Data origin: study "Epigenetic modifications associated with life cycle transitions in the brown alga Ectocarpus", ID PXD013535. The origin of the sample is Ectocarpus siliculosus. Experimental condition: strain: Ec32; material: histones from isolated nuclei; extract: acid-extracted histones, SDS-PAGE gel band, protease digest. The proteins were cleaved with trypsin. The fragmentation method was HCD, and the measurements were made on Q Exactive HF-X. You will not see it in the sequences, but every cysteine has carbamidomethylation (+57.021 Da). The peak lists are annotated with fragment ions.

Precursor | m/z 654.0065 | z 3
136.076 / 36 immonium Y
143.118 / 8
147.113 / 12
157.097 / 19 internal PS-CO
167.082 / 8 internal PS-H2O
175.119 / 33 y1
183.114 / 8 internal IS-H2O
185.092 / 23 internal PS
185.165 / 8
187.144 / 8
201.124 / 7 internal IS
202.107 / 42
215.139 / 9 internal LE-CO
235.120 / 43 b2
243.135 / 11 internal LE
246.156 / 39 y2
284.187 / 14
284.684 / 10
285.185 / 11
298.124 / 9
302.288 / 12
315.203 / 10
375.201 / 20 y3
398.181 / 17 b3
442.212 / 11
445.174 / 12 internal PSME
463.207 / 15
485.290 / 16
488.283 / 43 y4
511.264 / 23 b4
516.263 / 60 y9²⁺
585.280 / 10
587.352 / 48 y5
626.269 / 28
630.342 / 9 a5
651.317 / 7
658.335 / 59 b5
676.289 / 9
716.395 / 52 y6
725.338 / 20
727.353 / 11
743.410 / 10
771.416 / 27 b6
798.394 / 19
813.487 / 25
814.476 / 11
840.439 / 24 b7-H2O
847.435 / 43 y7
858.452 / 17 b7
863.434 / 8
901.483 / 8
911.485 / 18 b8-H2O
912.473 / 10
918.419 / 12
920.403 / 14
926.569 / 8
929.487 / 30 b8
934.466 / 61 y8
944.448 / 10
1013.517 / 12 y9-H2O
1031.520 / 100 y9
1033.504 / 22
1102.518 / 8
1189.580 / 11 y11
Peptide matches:
1. PHYLFISAPSMEVLEAR, probability 99%
Theoretical neutral mass: 1958.9924 Da | Share of listed intensity explained: 68% | Protein: guanylate kinase (Esi_0182_0008, D8LGX2) | Location: 182-198 | Protein's organism: Ectocarpus siliculosus | Measured neutral mass: 1958.998 Da | Peptide ends: one end was not made by the enzyme | Order not shown by the fragments: P1-H2